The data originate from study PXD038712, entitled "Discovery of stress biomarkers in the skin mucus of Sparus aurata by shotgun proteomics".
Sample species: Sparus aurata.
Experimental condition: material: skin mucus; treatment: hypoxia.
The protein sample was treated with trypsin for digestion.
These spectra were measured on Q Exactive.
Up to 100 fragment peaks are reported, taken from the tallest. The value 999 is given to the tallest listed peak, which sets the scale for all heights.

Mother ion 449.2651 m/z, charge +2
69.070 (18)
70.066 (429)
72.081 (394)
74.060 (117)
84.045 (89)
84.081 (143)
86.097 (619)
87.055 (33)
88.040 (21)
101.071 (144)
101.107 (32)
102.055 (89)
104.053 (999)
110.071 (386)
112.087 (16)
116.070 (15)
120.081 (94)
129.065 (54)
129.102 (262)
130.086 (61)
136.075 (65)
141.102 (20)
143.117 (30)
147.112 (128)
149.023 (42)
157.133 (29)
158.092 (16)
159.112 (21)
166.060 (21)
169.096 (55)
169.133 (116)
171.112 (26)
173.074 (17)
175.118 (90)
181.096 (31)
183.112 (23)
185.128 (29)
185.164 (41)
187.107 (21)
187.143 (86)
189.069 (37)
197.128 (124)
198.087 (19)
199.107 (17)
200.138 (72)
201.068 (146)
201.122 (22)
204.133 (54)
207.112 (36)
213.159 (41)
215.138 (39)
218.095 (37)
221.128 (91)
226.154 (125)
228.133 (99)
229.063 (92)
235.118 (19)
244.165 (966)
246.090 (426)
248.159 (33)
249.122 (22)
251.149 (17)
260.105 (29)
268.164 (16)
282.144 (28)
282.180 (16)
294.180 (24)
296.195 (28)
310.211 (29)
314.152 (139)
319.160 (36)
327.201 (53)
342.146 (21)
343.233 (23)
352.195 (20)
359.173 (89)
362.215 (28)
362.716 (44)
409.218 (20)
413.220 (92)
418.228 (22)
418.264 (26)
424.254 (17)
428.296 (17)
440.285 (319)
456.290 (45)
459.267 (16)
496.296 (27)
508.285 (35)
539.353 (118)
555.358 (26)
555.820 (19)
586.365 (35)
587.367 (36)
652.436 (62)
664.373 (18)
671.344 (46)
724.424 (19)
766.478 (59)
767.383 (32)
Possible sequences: {"MNIVPVPK": 0.99}
Modified residues: none
Elemental formula: C41H72N10O10S
Theoretical neutral mass: 896.5154 Da
Error: +0.3 ppm
Explained intensity: 66%
Backbone bonds with an ion: 7 of 7
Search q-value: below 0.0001
Observed mass: 896.516 Da
Interpreted peaks:
| m/z | ion |
|---|---|
| 147.11 | y(1) |
| 244.17 | y(2) |
| 343.23 | y(3) |
| 440.29 | y(4) |
| 539.35 | y(5) |
| 652.44 | y(6) |
| 766.48 | y(7) |
| 246.09 | b(2) |
| 359.17 | b(3) |
| 129.10 | y(1)-H2O |
| 130.09 | y(1)-NH3 |
| 226.15 | y(2)-H2O |
| 229.06 | b(2)-NH3 |
| 342.15 | b(3)-NH3 |
| 218.10 | a(2) |
| 169.13 | internal VP-CO |
| 185.16 | internal IV-CO |
| 197.13 | internal VP |
| 200.14 | internal NI-CO |
| 213.16 | internal IV |
| 228.13 | internal NI |
| 294.18 | internal PVP |
| 296.20 | internal VPV |
| 310.21 | internal IVP |
| 327.20 | internal NIV |
| 424.25 | internal NIVP |
| 70.07 | imm P |
| 72.08 | imm V |
| 84.08 | imm K-NH3 |
| 86.10 | imm L/I |
| 87.06 | imm N |
| 101.11 | imm K |
| 104.05 | imm M |